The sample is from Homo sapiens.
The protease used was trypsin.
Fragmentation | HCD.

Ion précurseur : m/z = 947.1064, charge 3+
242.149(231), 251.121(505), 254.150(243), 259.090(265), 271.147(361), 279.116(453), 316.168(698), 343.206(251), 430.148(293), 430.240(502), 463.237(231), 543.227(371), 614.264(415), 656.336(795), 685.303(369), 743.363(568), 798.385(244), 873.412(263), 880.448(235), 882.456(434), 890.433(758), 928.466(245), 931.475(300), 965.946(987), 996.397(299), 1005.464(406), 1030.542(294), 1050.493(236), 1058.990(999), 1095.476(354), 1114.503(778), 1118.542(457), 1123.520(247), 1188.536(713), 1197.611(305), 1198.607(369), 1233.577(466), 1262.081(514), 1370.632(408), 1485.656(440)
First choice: ALMFMQWGQFIDHDLDFSPESPAR via the M+1 peak
Confidence: 90%
Modifications: none | Monoisotopic mass: 2837.2942 Da | Source protein: Eosinophil peroxidase (EPX, P11678) | Neutral mass: 2838.297 Da (M+1 peak)
Fragment matches: 343.206 is y3, 430.240 is y4, 656.336 is y6, 743.363 is y7, 890.433 is y8, 1005.464 is y9, 1118.542 is y10, 1233.577 is y11, 1370.632 is y12, 1485.656 is y13, 873.412 is y15²⁺, 965.946 is y17²⁺, 1058.990 is y18²⁺, 1188.536 is y20²⁺, 1262.081 is y21²⁺, 316.168 is b3, 463.237 is b4, 1114.503 is y19-NH3²⁺, 251.121 is MF-CO internal, 279.116 is MF internal